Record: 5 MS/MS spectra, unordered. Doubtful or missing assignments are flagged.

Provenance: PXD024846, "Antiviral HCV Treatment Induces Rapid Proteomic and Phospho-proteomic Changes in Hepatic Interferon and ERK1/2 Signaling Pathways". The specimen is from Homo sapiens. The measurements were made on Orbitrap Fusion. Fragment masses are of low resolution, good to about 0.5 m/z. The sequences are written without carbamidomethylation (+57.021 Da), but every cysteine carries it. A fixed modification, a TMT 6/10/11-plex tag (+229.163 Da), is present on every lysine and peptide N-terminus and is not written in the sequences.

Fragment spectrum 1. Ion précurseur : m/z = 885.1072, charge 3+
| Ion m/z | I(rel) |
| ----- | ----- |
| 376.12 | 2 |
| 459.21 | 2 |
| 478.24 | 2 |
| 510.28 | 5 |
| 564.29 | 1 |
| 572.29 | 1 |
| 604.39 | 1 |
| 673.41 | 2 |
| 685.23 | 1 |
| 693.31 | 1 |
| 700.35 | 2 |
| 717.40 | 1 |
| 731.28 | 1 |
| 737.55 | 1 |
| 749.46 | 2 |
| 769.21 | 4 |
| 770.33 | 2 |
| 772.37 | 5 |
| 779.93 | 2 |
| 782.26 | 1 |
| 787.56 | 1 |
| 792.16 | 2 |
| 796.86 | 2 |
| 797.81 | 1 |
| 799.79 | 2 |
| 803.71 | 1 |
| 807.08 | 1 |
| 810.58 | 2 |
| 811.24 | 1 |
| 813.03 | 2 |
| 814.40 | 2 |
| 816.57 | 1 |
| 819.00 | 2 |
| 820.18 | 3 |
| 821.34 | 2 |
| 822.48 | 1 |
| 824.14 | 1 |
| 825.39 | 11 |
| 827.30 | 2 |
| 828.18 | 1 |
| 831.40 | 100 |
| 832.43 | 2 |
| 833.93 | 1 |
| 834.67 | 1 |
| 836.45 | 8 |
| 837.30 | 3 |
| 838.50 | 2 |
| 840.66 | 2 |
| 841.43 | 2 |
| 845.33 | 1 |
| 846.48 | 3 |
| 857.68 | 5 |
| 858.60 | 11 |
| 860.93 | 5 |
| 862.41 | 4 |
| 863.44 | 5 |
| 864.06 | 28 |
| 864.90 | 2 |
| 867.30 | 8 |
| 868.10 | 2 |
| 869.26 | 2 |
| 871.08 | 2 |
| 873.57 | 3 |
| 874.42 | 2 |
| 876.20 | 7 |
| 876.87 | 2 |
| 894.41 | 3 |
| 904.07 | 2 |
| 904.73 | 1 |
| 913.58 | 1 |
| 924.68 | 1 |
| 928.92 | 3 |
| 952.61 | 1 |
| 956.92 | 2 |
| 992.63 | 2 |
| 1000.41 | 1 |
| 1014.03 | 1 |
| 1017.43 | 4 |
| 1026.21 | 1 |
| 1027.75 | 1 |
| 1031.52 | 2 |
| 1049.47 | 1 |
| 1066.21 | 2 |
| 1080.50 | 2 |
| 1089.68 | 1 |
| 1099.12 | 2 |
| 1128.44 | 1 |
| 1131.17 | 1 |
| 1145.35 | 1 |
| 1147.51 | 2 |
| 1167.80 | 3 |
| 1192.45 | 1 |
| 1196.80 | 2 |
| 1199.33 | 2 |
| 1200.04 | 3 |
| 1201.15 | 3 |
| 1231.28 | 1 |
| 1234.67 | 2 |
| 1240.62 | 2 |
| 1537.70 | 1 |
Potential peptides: no peptide assigned

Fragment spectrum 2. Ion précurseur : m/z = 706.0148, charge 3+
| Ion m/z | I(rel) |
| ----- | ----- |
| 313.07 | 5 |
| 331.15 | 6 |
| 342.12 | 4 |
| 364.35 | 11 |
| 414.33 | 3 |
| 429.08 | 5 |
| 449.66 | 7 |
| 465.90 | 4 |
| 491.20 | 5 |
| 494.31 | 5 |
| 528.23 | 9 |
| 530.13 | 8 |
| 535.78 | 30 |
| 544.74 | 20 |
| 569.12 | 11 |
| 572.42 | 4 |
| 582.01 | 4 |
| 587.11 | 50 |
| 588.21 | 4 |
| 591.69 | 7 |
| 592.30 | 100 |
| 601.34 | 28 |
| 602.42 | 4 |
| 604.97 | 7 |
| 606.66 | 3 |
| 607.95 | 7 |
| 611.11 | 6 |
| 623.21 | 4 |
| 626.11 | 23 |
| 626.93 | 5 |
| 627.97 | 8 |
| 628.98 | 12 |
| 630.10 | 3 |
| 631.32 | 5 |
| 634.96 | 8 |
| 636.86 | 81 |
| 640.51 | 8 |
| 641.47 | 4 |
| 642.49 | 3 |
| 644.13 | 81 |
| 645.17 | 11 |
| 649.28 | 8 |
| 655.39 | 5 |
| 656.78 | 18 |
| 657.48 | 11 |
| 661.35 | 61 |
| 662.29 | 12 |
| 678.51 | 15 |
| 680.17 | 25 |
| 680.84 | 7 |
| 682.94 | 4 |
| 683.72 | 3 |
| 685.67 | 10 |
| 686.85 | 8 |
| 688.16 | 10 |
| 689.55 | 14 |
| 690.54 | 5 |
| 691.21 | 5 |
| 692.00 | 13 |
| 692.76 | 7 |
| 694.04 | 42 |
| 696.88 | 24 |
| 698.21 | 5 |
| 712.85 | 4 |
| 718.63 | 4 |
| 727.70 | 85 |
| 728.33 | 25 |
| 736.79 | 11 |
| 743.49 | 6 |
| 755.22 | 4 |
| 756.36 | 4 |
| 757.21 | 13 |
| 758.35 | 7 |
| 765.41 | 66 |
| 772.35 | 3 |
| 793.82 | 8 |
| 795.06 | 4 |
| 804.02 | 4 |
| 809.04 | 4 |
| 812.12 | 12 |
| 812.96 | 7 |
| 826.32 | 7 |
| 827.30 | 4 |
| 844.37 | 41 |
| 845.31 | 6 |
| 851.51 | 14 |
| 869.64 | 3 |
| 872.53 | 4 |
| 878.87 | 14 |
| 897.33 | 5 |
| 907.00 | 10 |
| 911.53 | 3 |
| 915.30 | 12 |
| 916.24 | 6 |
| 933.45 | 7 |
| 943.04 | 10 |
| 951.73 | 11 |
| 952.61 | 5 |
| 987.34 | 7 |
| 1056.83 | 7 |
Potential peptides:
- NM[+15.9949]PGLSAATLASLGGTSS[+79.9663]R: 0.50
- NM[+15.9949]PGLSAATLASLGGTS[+79.9663]SR: 0.45
Ion assignments, taking the likeliest candidate: [(342.12, "y2"), (429.08, "y3"), (530.13, "y4"), (587.11, "y5"), (644.13, "y6"), (757.21, "y7"), (915.30, "y9"), (491.20, "b2"), (987.34, "b8"), (544.74, "b9++"), (636.86, "b11++"), (765.41, "b14++"), (331.15, "y3-H3PO4"), (569.12, "y5-H2O"), (626.11, "y6-H2O"), (535.78, "b9-H2O++"), (878.87, "b17-H2O++"), (627.97, "b11-H2O++ or y13-NH3++"), (680.17, "b12++ or y14++"), (736.79, "b13++ or y15++"), (844.37, "b16++ or y8"), (626.93, "y6-H2O isotope"), (916.24, "y9 isotope")]

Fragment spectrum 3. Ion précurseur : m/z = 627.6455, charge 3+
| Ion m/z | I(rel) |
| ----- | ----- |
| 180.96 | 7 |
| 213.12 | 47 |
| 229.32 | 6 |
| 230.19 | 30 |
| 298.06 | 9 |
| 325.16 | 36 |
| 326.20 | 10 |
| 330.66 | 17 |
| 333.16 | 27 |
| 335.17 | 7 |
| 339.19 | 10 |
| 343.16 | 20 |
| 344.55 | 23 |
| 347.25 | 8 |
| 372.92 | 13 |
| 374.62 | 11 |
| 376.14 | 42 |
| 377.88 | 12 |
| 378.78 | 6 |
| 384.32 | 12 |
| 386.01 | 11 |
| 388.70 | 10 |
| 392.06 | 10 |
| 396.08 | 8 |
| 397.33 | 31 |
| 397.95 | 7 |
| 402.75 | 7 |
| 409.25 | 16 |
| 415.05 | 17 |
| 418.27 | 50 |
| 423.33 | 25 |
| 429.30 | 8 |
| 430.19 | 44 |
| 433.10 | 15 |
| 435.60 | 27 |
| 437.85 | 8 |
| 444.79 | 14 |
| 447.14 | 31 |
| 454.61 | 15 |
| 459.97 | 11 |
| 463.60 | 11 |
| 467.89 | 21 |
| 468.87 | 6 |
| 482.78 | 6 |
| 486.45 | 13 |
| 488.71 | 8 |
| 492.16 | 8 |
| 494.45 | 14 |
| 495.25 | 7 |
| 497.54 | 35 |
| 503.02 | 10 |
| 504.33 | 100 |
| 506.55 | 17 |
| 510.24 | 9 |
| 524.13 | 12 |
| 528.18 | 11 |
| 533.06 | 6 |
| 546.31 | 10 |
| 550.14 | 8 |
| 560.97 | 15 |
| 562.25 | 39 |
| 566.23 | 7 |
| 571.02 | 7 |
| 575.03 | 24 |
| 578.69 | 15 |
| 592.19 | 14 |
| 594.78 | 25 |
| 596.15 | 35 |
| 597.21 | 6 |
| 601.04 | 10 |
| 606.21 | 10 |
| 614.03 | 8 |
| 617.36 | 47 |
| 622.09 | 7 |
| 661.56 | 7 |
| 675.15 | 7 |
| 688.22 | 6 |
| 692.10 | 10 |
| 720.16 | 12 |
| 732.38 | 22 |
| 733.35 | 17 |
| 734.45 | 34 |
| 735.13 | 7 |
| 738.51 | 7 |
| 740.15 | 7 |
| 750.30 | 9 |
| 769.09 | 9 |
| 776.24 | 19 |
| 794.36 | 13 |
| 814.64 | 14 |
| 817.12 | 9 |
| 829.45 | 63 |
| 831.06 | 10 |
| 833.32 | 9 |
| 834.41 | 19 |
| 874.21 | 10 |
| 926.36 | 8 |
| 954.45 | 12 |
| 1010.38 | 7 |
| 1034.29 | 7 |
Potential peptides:
- EAPS[+79.9663]PTCPDLGAK: 0.95
Explained intensity: 24%; Backbone bonds with an ion: 6 of 12
Ion assignments: [(376.14, "y1"), (504.33, "y3"), (617.36, "y4"), (732.38, "y5"), (829.45, "y6"), (430.19, "b2"), (429.30, "y2-H2O"), (794.36, "b6-H3PO4"), (954.45, "b7-H3PO4"), (566.23, "b8-H2O++"), (447.14, "y2 or b6++")]

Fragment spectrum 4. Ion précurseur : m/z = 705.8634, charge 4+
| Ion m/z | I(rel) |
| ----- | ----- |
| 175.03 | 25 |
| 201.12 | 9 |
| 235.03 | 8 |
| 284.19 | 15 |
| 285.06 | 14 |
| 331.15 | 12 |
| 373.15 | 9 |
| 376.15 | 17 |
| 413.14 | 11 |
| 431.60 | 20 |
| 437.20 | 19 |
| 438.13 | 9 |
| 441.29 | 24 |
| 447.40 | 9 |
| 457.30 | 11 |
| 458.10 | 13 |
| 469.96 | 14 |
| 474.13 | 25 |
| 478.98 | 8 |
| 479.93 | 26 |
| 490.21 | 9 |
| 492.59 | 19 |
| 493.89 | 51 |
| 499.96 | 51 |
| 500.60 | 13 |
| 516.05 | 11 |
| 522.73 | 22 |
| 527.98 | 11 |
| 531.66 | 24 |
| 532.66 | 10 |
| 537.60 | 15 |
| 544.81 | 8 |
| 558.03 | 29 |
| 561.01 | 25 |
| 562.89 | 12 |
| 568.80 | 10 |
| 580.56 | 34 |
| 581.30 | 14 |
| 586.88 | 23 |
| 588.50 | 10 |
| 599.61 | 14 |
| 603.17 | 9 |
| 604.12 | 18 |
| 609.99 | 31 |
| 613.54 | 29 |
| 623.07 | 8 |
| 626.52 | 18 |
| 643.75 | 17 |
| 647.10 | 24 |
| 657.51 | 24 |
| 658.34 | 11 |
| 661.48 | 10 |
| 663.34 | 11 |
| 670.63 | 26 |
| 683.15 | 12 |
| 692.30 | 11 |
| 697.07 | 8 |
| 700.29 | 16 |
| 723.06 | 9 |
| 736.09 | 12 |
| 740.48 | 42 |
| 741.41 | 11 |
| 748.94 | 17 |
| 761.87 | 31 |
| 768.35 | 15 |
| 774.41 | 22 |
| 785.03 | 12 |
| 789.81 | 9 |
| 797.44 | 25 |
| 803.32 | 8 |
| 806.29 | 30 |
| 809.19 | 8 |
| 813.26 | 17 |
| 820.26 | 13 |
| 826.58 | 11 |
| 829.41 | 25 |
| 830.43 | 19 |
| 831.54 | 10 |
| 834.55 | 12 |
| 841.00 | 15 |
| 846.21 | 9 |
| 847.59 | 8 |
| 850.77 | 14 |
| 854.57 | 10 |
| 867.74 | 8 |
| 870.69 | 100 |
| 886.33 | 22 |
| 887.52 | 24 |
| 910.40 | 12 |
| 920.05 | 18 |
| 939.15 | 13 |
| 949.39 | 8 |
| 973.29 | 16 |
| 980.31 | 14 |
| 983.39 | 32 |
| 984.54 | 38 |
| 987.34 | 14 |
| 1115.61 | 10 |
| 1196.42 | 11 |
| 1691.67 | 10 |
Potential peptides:
- TWKGS[+79.9663]DHSASLEPGELAELVR: 0.75
- T[+79.9663]WKGSDHSASLEPGELAELVR: 0.15
- TWKGSDHS[+79.9663]ASLEPGELAELVR: 0.05
Ion assignments, taking the likeliest candidate: [(175.03, "y1"), (516.05, "y4"), (700.29, "y6"), (829.41, "y7"), (886.33, "y8"), (983.39, "y9"), (692.30, "y13++"), (736.09, "y14++"), (331.15, "b1"), (1115.61, "b6-H3PO4"), (499.96, "b10-H3PO4+++"), (870.69, "b12-H3PO4++"), (580.56, "b12-H3PO4+++"), (613.54, "y11++ or b12+++"), (1196.42, "b6-NH3 or y20-H3PO4++")]

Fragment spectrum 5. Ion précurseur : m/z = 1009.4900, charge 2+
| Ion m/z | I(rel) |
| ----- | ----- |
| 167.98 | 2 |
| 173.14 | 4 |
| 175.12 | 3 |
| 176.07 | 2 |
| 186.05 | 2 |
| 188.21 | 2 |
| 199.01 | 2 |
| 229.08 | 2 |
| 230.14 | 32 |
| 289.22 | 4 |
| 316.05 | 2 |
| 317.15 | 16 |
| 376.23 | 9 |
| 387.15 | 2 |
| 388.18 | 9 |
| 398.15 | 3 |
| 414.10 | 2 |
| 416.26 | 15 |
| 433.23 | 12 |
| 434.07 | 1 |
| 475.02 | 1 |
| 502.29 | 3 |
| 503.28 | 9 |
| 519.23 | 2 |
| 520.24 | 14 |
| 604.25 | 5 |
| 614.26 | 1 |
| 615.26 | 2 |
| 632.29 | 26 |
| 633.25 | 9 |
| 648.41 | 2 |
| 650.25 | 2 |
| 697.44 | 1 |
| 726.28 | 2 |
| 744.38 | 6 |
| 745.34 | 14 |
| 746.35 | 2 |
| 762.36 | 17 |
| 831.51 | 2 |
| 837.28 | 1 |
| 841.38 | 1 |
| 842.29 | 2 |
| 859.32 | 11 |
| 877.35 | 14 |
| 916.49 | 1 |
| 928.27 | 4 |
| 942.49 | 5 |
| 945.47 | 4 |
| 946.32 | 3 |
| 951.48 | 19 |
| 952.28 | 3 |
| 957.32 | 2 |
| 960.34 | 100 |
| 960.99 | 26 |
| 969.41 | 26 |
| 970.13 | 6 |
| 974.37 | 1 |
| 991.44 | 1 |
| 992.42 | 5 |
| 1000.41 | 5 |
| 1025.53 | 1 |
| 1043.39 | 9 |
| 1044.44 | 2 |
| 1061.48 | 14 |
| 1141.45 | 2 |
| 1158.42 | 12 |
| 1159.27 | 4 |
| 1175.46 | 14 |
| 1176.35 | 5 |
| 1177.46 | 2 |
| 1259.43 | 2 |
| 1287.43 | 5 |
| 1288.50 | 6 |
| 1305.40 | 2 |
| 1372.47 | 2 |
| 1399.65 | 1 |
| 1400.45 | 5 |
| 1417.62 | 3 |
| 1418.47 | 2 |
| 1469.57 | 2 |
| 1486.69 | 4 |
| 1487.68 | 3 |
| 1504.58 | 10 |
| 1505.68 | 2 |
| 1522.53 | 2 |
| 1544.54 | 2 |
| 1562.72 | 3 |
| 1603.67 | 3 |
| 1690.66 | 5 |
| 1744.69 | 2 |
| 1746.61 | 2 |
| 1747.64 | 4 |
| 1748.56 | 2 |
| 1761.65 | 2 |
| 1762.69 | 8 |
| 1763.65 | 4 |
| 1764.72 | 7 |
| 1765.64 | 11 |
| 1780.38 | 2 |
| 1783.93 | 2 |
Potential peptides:
- SVSEINS[+79.9663]DDELSGK: 0.98
Explained intensity: 60%; Backbone bonds with an ion: 12 of 13
Ion assignments: [(376.23, "y1"), (433.23, "y2"), (520.24, "y3"), (762.36, "y5"), (877.35, "y6"), (992.42, "y7"), (317.15, "b1"), (416.26, "b2"), (503.28, "b3"), (632.29, "b4"), (745.34, "b5"), (859.32, "b6"), (502.29, "y3-H2O"), (744.38, "y5-H2O"), (1061.48, "y8-H3PO4"), (1175.46, "y9-H3PO4"), (1288.50, "y10-H3PO4"), (1417.62, "y11-H3PO4"), (1504.58, "y12-H3PO4"), (1603.67, "y13-H3PO4"), (398.15, "b2-H2O"), (928.27, "b7-H3PO4"), (1043.39, "b8-H3PO4"), (1158.42, "b9-H3PO4"), (1287.43, "b10-H3PO4"), (1487.68, "b12-H3PO4"), (289.22, "a1"), (388.18, "a2"), (604.25, "a4"), (960.34, "precursor-H3PO4++"), (1000.41, "precursor-H2O++"), (434.07, "y2 isotope"), (746.35, "b5 isotope"), (1044.44, "b8-H3PO4 isotope"), (1159.27, "b9-H3PO4 isotope"), (1176.35, "y9-H3PO4 isotope"), (1418.47, "y11-H3PO4 isotope"), (1505.68, "y12-H3PO4 isotope")]